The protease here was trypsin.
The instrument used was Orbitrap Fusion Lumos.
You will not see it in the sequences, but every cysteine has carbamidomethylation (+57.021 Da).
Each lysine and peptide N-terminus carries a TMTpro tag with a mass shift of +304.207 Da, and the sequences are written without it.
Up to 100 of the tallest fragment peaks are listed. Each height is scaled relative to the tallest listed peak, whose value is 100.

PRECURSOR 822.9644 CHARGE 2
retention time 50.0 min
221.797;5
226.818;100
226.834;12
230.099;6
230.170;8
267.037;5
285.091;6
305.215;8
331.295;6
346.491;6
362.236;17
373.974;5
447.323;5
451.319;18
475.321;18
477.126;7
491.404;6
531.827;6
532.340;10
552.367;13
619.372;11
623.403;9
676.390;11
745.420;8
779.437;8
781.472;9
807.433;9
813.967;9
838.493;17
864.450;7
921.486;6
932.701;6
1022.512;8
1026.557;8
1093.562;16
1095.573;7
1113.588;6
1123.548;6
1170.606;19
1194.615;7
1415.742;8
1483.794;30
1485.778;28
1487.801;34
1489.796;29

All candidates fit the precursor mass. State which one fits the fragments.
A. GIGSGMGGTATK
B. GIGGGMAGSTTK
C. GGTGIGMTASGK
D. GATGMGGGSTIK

Answer: A (GIGSGMGGTATK).

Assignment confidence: confident
Ions assigned: 451.319 y1; 552.367 y2; 623.403 y3; 781.472 y5; 838.493 y6; 1026.557 y8; 1113.588 y9; 1170.606 y10; 362.236 b1; 475.321 b2; 532.340 b3; 619.372 b4; 676.390 b5; 807.433 b6; 864.450 b7; 1093.562 b10; 1194.615 b11; 1095.573 y9-H2O; 447.323 a2; 779.437 a6; 305.215 tag ion